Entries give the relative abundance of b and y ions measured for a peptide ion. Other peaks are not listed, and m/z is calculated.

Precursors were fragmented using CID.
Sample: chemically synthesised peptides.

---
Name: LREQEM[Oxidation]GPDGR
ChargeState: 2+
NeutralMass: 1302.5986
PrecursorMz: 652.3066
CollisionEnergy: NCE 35
productMz: [1072.473, 232.140, 803.372, 501.242, 595.765, 1034.421, 860.393, 656.336, 527.294, 399.235, 444.220, 270.192, 905.378, 1129.494, 347.167, 957.446, 777.320, 648.277, 565.251, 389.163, 251.124]
y: [100.0, 81.4, 8.6, 8.1, 7.1, 6.9, 5.4, 5.2, 5.2, 4.3, 3.6, 3.1, 3.1, 2.3, 2.2, 1.8, 1.6, 0.7, 0.6, 0.2, 0.2]
ion: ["b9", "y2", "b6", "y5", "y10^2", "y9", "b7", "b5", "b4", "b3", "y4", "b2", "y8", "b10", "y3", "b8", "y7", "y6", "b10^2", "y7^2", "y5^2"]

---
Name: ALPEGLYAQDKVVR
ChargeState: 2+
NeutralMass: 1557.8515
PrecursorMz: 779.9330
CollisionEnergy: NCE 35
productMz: [687.872, 978.537, 815.430, 815.473, 501.351, 574.825, 744.393, 744.414, 744.436, 1148.642, 1374.738, 581.329, 616.378, 1058.515, 1091.621, 1384.747, 373.256, 639.346, 468.245, 1277.685, 1285.679, 943.488, 274.187, 1186.610, 489.772, 411.224, 546.314, 692.877, 593.809, 643.343, 282.181, 408.240, 1487.822]
y: [100.0, 10.4, 7.9, 7.9, 7.1, 7.1, 6.8, 6.8, 6.8, 3.7, 2.7, 2.2, 2.0, 1.9, 1.7, 1.5, 1.0, 0.9, 0.9, 0.8, 0.7, 0.5, 0.5, 0.4, 0.3, 0.2, 0.2, 0.2, 0.1, 0.1, 0.1, 0.1, 0.1]
ion: ["y12^2", "y8", "b8", "y7", "y4", "y10^2", "b7", "y13^2", "y6", "y10", "y12", "b6", "y5", "b10", "y9", "b13", "y3", "y11^2", "b5", "y11", "b12", "b9", "y2", "b11", "y8^2", "b4", "y9^2", "b13^2", "b11^2", "b12^2", "b3", "y7^2", "y13"]

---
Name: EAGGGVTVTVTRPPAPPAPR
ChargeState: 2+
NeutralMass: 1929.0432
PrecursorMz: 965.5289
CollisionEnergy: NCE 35
productMz: [802.457, 901.008, 1128.601, 537.314, 1393.743, 865.489, 1658.886, 836.978, 808.468, 730.423, 1059.606, 679.899, 1259.722, 705.404, 630.365, 608.352, 579.841, 1755.939, 440.262, 1158.674, 1358.790, 471.220, 779.957, 1459.838, 1225.654, 671.336, 530.307, 772.384, 372.151, 572.267, 871.452, 1490.796, 1322.706, 1587.849, 272.172, 315.130, 343.209, 745.902, 972.500, 794.428, 1729.971, 829.947, 1615.928, 613.330, 697.375, 878.473, 1558.906, 1672.949]
y: [100.0, 83.9, 32.9, 24.8, 18.8, 12.6, 5.7, 5.5, 5.2, 5.2, 4.7, 4.5, 4.5, 4.0, 3.8, 3.6, 3.1, 3.0, 2.5, 2.1, 2.0, 2.0, 2.0, 1.8, 1.8, 1.8, 1.6, 1.3, 1.3, 1.3, 1.2, 0.9, 0.7, 0.6, 0.6, 0.5, 0.5, 0.4, 0.4, 0.4, 0.4, 0.3, 0.3, 0.2, 0.2, 0.2, 0.1, 0.1]
ion: ["y8", "y19^2", "b12", "y5", "b15", "y18^2", "b18", "y17^2", "y16^2", "y14^2", "y10", "y13^2", "y12", "y7", "y12^2", "y6", "y11^2", "b19", "y4", "y11", "y13", "b6", "y15^2", "y14", "b13", "b8", "y10^2", "b9", "b5", "b7", "b10", "b16", "b14", "b17", "y2", "b4", "y3", "b16^2", "b11", "b17^2", "y18", "b18^2", "y16", "b13^2", "b15^2", "b19^2", "y15", "y17"]

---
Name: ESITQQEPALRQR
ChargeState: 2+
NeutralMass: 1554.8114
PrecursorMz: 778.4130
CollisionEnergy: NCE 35
productMz: [713.892, 740.453, 370.730, 613.834, 1381.707, 670.376, 303.178, 816.373, 687.331, 1253.648, 459.279, 869.495, 691.357, 563.310, 627.328, 559.272, 643.400, 435.251, 1097.547, 997.554, 984.463, 572.363, 1226.660, 431.214, 330.166]
y: [100.0, 62.5, 10.9, 10.7, 9.4, 6.3, 5.1, 4.5, 3.9, 3.8, 3.4, 2.9, 2.8, 2.5, 2.5, 1.7, 1.5, 1.3, 1.2, 1.1, 1.0, 0.8, 0.7, 0.6, 0.6]
ion: ["y12^2", "y6", "y6^2", "y10^2", "b12", "y11^2", "y2", "b7", "b6", "b11", "y3", "y7", "b12^2", "y9^2", "b11^2", "b5", "y5", "y7^2", "b10", "y8", "b9", "y4", "y10", "b4", "b3"]

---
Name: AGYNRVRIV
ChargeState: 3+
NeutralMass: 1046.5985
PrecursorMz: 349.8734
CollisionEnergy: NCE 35
productMz: [488.788, 460.277, 378.746, 129.066, 465.767, 281.640, 486.340, 321.724, 387.271, 409.225, 292.129, 118.086, 331.174, 231.170, 406.172, 562.273, 661.342]
y: [100.0, 79.0, 6.1, 4.9, 2.1, 1.0, 0.9, 0.6, 0.6, 0.3, 0.3, 0.3, 0.2, 0.1, 0.1, 0.1, 0.1]
ion: ["y8^2", "y7^2", "y6^2", "b2", "b8^2", "b5^2", "y4", "y5^2", "y3", "b7^2", "b3", "y1", "b6^2", "y2", "b4", "b5", "b6"]

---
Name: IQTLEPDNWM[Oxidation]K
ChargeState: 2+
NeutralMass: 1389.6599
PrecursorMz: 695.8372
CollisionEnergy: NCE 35
productMz: [806.350, 1149.525, 935.393, 585.324, 1048.477, 242.150, 343.198, 594.270, 456.282, 639.295, 1244.562, 480.228, 575.266, 797.404, 294.148, 1097.526, 911.447, 709.297, 403.679, 524.742, 468.200, 682.377, 355.152, 1277.583]
y: [100.0, 49.1, 27.0, 22.0, 15.9, 11.3, 7.9, 5.9, 4.3, 3.2, 2.6, 2.3, 1.8, 1.8, 1.6, 1.5, 1.1, 1.1, 0.7, 0.7, 0.6, 0.4, 0.1, 0.1]
ion: ["y6", "y9", "y7", "b5", "y8", "b2", "b3", "y4", "b4", "y10^2", "b10", "y3", "y9^2", "b7", "y2", "b9", "b8", "y5", "y6^2", "y8^2", "y7^2", "b6", "y5^2", "y10"]

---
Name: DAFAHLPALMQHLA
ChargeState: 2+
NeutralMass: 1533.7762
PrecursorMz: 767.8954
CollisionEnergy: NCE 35
productMz: [666.830, 880.471, 655.320, 723.372, 1195.593, 993.555, 542.236, 468.257, 710.382, 936.494, 565.811, 1130.614, 1067.534, 599.297, 674.863, 712.381, 340.198, 601.329, 823.410, 752.373, 334.140, 497.281, 1201.651, 783.418, 405.177, 1332.652, 598.300, 534.271, 412.208, 1348.719, 392.213, 1419.757, 1445.736]
y: [100.0, 89.6, 78.7, 78.1, 28.8, 24.8, 22.4, 20.6, 19.8, 14.0, 11.8, 11.8, 11.3, 9.3, 9.1, 8.4, 6.4, 6.2, 5.2, 5.2, 3.7, 3.4, 3.0, 2.8, 2.4, 2.1, 1.7, 1.5, 1.0, 1.0, 0.9, 0.1, 0.1]
ion: ["b12^2", "y8", "b6", "b13^2", "b11", "y9", "b5", "y4", "y13^2", "b9", "y10^2", "y10", "b10", "y5", "y12^2", "y6", "y3", "y11^2", "b8", "b7", "b3", "y9^2", "y11", "y7", "b4", "b12", "b11^2", "b10^2", "b8^2", "y12", "y7^2", "y13", "b13"]

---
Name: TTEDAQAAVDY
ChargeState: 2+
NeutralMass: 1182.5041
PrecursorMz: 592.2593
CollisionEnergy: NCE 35
productMz: [887.411, 1002.437, 297.108, 182.081, 538.251, 646.268, 981.416, 788.342, 396.177, 717.305, 467.214, 666.309, 518.209, 447.172, 737.346, 852.373, 332.145, 203.103, 1082.464]
y: [100.0, 85.2, 56.7, 50.8, 49.5, 37.8, 27.6, 26.8, 20.0, 17.7, 17.6, 14.4, 11.0, 6.7, 5.1, 3.3, 3.1, 2.6, 0.1]
ion: ["b9", "b10", "y2", "y1", "y5", "b6", "y9", "b8", "y3", "b7", "y4", "y6", "b5", "b4", "y7", "y8", "b3", "b2", "y10"]

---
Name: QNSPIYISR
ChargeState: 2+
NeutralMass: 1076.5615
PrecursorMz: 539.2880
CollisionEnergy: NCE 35
productMz: [375.235, 262.151, 748.435, 835.467, 243.109, 418.237, 330.141, 175.119, 651.382, 816.425, 703.341, 949.510, 903.457, 475.259, 326.195, 540.278, 427.194, 538.298]
y: [100.0, 78.9, 43.9, 25.2, 13.1, 11.1, 10.6, 6.9, 5.8, 5.4, 1.9, 1.2, 1.1, 1.0, 0.7, 0.3, 0.2, 0.1]
ion: ["y3", "y2", "y6", "y7", "b2", "y7^2", "b3", "y1", "y5", "b7", "b6", "y8", "b8", "y8^2", "y5^2", "b5", "b4", "y4"]

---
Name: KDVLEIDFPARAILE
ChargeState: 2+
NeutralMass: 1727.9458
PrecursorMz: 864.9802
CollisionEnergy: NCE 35
productMz: [791.454, 734.912, 916.525, 769.457, 813.435, 1031.552, 1144.636, 1273.679, 960.504, 698.408, 678.370, 585.324, 1386.763, 1600.858, 1485.831, 456.282, 1468.816, 642.851, 800.933, 343.198, 601.367, 1128.594, 672.404, 1284.695, 1355.732, 261.145, 1057.556, 244.129, 743.419, 445.266, 637.343, 1581.900, 374.229, 516.280, 458.766, 385.232, 529.282, 407.221]
y: [100.0, 87.2, 84.9, 61.3, 54.2, 53.6, 42.2, 26.6, 25.6, 24.2, 23.7, 14.8, 12.2, 9.5, 8.0, 7.4, 6.8, 5.9, 5.4, 4.3, 4.2, 3.6, 3.4, 3.3, 2.8, 1.4, 1.3, 1.2, 1.1, 0.6, 0.5, 0.5, 0.4, 0.2, 0.2, 0.2, 0.2, 0.1]
ion: ["b14^2", "b13^2", "y8", "y7", "b7", "y9", "y10", "y11", "b8", "b6", "b12^2", "b5", "y12", "y14", "y13", "b4", "b13", "b11^2", "y14^2", "b3", "y5", "b10", "y6", "b11", "b12", "y2", "b9", "b2", "y13^2", "y4", "y11^2", "b14", "y3", "y9^2", "y8^2", "y7^2", "b9^2", "b7^2"]

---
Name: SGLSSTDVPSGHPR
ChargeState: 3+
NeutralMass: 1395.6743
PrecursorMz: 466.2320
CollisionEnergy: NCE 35
productMz: [570.276, 526.760, 375.206, 626.818, 325.672, 483.244, 258.145, 345.177, 650.337, 648.284, 432.209, 432.720, 553.284, 655.328, 272.172, 409.231, 747.352, 563.262, 749.405, 145.061, 533.257, 175.119, 277.146, 205.119, 864.432, 1052.512, 466.252, 931.437, 844.405, 965.480]
y: [100.0, 59.9, 27.9, 25.0, 21.9, 20.6, 17.1, 15.1, 13.3, 10.0, 8.7, 8.7, 8.2, 6.8, 3.3, 3.3, 2.5, 1.7, 1.5, 1.5, 1.1, 0.7, 0.4, 0.3, 0.1, 0.1, 0.1, 0.1, 0.1, 0.1]
ion: ["y11^2", "y10^2", "y7^2", "y12^2", "y6^2", "y9^2", "b3", "b4", "y6", "b7", "b5", "y8^2", "y5", "y13^2", "y2", "y3", "b8", "b12^2", "y7", "b2", "b6", "y1", "y5^2", "y3^2", "y8", "y10", "y4", "b10", "b9", "y9"]

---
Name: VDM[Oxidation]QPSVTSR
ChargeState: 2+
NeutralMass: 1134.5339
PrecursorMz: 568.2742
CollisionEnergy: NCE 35
productMz: [646.352, 490.197, 461.227, 363.199, 774.410, 518.740, 362.138, 773.350, 549.299, 262.151, 921.446, 874.398, 674.281, 587.249, 961.430, 175.119, 215.103, 1036.473, 323.680, 387.709]
y: [100.0, 34.7, 33.8, 24.0, 23.7, 15.8, 10.2, 10.1, 5.2, 4.4, 2.8, 2.7, 1.6, 1.6, 1.1, 1.0, 1.0, 0.9, 0.8, 0.2]
ion: ["y6", "b4", "y8^2", "y3", "y7", "y9^2", "b3", "b7", "y5", "y2", "y8", "b8", "b6", "b5", "b9", "y1", "b2", "y9", "y6^2", "y7^2"]

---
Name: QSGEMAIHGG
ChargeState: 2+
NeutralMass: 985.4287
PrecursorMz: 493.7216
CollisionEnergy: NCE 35
productMz: [454.241, 585.281, 383.204, 270.120, 771.345, 427.695, 386.176, 216.098, 402.162, 456.206, 858.377, 717.324, 714.324, 533.202, 604.240, 429.692, 273.119, 293.144, 227.624, 854.383]
y: [100.0, 66.2, 59.0, 54.0, 19.3, 14.9, 14.0, 6.2, 5.1, 4.5, 4.5, 4.4, 3.2, 2.3, 2.0, 1.3, 1.1, 0.9, 0.8, 0.4]
ion: ["y5", "y6", "y4", "y3", "y8", "b8^2", "y8^2", "b2", "b4", "b9^2", "y9", "b7", "y7", "b5", "b6", "y9^2", "b3", "y6^2", "y5^2", "b8"]

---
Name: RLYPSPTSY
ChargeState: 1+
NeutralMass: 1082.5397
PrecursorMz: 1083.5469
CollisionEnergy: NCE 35
productMz: [902.473, 814.362, 651.298, 467.214, 617.341, 433.256, 815.441, 927.446, 554.246, 530.309, 714.393, 370.161]
y: [100.0, 75.7, 74.0, 57.7, 34.6, 27.2, 24.5, 15.7, 13.7, 4.7, 3.0, 0.8]
ion: ["b8", "y7", "y6", "y4", "b5", "b3", "b7", "y8", "y5", "b4", "b6", "y3"]